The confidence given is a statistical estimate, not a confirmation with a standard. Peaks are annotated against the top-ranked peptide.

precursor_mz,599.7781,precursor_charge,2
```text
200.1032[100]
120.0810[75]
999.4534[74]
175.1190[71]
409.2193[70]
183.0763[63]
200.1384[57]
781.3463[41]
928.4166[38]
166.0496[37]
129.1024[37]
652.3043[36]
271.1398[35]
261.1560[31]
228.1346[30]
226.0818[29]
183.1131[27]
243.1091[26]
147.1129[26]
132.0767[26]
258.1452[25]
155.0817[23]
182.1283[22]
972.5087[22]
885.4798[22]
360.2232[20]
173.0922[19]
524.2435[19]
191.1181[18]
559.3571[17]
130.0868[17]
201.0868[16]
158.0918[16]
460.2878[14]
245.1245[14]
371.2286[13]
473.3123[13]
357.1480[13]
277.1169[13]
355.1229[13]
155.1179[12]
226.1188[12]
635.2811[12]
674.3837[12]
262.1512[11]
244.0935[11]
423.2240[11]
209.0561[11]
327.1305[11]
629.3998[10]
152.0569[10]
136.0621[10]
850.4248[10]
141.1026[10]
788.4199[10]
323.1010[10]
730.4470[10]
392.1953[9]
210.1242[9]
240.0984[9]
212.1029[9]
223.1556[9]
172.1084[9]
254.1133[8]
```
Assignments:
175.12	y1
262.15	y2
409.22	y3
524.24	y4
652.30	y5
781.35	y6
928.42	y7
999.45	y8
200.10	b2
271.14	b3
158.09	y1-NH3
245.12	y2-NH3
392.20	y3-NH3
635.28	y5-NH3
183.08	b2-NH3
254.11	b3-NH3
172.11	a2
244.09	internal-QD
277.12	internal-FE
120.08	imm F
Sequence: AQAFEQDFSR (99%)
Modified residues: none
Chemical formula: C52H75N15O18
Matched intensity: 48%
Backbone bonds with an ion: 8 of 9
Source protein: Chaperone protein Skp (ompH, B4F261)
Residues: 103-112
Species: Proteus mirabilis

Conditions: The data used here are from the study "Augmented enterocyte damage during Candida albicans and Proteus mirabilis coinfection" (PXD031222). The study's record names Candida albicans and Proteus mirabilis HI4320. Sample conditions: strain: HI4320; medium: KBM cell culture medium; treatment: none (unconditioned medium); time: 5 h. Proteolysis: trypsin. Spectrometer: Q Exactive HF.